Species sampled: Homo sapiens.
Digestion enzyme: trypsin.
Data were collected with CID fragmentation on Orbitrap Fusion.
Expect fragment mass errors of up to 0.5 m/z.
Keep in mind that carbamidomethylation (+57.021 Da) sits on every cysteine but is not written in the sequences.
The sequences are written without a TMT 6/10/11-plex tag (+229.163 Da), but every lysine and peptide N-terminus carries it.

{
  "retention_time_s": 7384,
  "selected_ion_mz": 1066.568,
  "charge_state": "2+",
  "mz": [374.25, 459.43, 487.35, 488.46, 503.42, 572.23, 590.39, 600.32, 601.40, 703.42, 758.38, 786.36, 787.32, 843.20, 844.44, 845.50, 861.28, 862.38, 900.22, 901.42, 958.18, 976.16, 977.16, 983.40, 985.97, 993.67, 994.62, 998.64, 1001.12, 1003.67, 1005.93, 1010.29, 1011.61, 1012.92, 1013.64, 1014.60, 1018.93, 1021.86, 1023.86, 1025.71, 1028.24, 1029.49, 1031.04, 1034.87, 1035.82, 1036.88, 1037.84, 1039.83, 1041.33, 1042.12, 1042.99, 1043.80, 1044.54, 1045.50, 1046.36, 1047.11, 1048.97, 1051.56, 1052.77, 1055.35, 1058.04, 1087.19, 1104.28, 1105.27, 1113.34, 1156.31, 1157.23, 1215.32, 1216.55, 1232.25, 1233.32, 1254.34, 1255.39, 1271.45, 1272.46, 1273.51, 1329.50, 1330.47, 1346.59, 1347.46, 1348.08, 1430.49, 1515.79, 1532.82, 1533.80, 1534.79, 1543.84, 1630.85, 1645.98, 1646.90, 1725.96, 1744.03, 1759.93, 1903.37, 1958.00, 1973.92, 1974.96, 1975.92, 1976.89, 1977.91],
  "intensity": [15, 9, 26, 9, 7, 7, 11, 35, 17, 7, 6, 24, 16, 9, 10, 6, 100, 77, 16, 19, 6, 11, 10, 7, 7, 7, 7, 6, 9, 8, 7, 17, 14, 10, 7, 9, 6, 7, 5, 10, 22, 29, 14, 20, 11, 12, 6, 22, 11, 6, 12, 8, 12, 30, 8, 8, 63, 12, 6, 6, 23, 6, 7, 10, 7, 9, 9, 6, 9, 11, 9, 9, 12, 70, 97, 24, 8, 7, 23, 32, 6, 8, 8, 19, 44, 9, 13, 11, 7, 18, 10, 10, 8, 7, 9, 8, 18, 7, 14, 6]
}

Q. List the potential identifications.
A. GSLLWNQQDGTLSLSQR
Estimated probability: 99%
Other candidates: none found

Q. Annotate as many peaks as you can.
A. [(374.25, "b2"), (459.43, "a3"), (487.35, "b3"), (488.46, "b3 isotope"), (503.42, "y4"), (590.39, "y5"), (600.32, "b4"), (601.40, "b4 isotope"), (703.42, "y6"), (758.38, "a5"), (786.36, "b5"), (844.44, "y8-NH3"), (845.50, "y8-NH3 isotope"), (861.28, "y8"), (900.22, "b6"), (1010.29, "b7-H2O"), (1011.61, "b7-NH3"), (1028.24, "b7"), (1271.45, "b9"), (1329.50, "y12-NH3"), (1330.47, "y12-NH3 isotope"), (1346.59, "y12"), (1515.79, "y13-NH3"), (1532.82, "y13"), (1725.96, "b14-NH3"), (1958.00, "b16")]

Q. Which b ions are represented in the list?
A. b2, b3, b4, b5, b6, b7, b9 and b16.

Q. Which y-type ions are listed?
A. y4, y5, y6, y8, y12 and y13.

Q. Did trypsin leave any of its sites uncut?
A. There are none.